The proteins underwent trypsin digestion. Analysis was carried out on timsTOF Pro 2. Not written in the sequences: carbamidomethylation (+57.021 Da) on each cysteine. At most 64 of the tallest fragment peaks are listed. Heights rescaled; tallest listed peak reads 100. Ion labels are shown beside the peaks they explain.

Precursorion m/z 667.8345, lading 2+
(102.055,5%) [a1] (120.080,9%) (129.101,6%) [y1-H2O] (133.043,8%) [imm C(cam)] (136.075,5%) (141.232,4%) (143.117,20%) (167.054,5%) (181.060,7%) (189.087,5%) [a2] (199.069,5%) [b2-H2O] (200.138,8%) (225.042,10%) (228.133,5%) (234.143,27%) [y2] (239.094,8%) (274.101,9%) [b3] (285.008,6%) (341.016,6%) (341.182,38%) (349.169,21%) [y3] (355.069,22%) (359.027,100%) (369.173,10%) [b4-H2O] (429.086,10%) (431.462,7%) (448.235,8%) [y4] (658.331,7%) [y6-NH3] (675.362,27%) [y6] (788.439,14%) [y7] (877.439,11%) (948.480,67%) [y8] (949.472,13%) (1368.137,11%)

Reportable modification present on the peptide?
No, there is none to report.

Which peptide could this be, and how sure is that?
ESGICLNLVDSK
Confidence: confident

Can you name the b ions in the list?
b3.

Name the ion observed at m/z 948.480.
The identity of the m/z 948.480 peak is y8: the last 8 residues (CLNLVDSK), charge 1+.